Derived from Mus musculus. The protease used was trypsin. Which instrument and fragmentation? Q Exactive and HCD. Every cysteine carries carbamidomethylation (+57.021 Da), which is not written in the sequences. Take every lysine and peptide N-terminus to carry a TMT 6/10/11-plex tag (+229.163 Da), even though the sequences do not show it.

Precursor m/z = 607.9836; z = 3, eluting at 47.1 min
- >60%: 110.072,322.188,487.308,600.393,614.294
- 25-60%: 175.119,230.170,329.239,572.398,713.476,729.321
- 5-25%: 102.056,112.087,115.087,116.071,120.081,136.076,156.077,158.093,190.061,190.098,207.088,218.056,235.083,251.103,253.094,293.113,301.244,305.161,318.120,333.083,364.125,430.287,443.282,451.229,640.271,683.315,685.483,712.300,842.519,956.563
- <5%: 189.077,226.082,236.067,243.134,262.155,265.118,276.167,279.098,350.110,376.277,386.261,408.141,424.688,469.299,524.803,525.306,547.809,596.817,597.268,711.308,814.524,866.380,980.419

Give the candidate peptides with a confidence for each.
VTGLLENHN[+0.9840]YEFR
Confidence: near certain, 99%
Could also be: none

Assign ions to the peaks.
[(110.07, "imm. H"), (322.19, "y_2"), (600.39, "b_4"), (614.29, "y_4"), (487.31, "b_3"), (230.17, "cleaved tag"), (175.12, "y_1"), (572.40, "a_4"), (329.24, "b_1"), (713.48, "b_5"), (729.32, "y_5"), (842.52, "b_6"), (158.09, "y_1-NH3"), (120.08, "imm. F"), (305.16, "y_2-NH3"), (430.29, "b_2"), (301.24, "a_1"), (956.56, "b_7"), (253.09, "int HN[+0.9840]"), (102.06, "imm. E"), (251.10, "int N[+0.9840]Y-CO"), (112.09, "imm. R-NH3"), (293.11, "int YE"), (136.08, "imm. Y"), (451.23, "y_3"), (685.48, "a_5"), (712.30, "y_5-NH3"), (866.38, "y_6"), (711.31, "y_5-H2O"), (469.30, "b_3-H2O"), (279.10, "int N[+0.9840]Y"), (243.13, "int LE"), (980.42, "y_7"), (597.27, "y_4-NH3"), (408.14, "int N[+0.9840]YE"), (814.52, "a_6"), (424.69, "y_6-H2O++"), (265.12, "int YE-CO")]

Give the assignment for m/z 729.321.
The signal at m/z 729.321 is annotated y_5: the last 5 residues (NYEFR), charge 1+.

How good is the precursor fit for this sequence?
Error in ppm: +1.6 (calculated m/z 607.9826).

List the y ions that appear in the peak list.
y1, y2, y3, y4, y5, y6 and y7.

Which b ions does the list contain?
b1, b2, b3, b4, b5, b6 and b7.